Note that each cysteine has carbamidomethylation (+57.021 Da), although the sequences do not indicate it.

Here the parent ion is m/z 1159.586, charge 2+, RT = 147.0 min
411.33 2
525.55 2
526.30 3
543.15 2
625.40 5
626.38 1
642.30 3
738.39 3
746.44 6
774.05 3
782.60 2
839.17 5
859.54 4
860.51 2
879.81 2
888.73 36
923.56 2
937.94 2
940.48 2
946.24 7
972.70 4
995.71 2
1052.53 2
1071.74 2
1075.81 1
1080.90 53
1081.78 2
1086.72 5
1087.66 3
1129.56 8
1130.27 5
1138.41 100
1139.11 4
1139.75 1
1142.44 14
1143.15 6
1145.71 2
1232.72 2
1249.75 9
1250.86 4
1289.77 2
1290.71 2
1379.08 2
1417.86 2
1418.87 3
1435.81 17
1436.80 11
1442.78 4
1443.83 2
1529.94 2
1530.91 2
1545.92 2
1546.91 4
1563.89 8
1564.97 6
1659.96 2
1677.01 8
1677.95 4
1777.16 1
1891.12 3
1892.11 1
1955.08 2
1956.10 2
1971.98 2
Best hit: (carb)-DGLVDVLQGEYNLLNREAEK
How sure: 0.75
Precursor neutral mass: 2317.157 Da
Fragment annotation:
- 411.33: b4-17
- 526.30: b5-17
- 642.30: b6
- 746.44: y6
- 782.60: y13^2
- 839.17: y14^2
- 859.54: y7
- 860.51: y7 iso1
- 888.73: y15^2
- 923.56: b9-17
- 946.24: y16^2
- 972.70: y8
- 995.71: y17^2
- 1052.53: b10-17
- 1080.90: y19^2
- 1086.72: y9
- 1087.66: y9 iso1
- 1249.75: y10
- 1250.86: y10 iso1
- 1417.86: y12-18
- 1418.87: y12-17
- 1435.81: y12
- 1436.80: y12 iso1
- 1442.78: b13-17
- 1443.83: b13-17 iso1
- 1545.92: y13-18
- 1546.91: y13-17
- 1563.89: y13
- 1564.97: y13 iso1
- 1659.96: y14-17
- 1677.01: y14
- 1677.95: y14 iso1
- 1891.12: y16
- 1892.11: y16 iso1
- 1955.08: b17-17
- 1956.10: b17-17 iso1

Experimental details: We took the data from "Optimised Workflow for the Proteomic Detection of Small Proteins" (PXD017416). Source species: Bacillus subtilis subsp. subtilis str. 168. The sample: strain: 168 trp+; material: cells; extract: Lys-C digest; method: LTQ Orbitrap Elite, CID. Fragmentation = CID. MS2 resolution: low (0.5 m/z tolerance).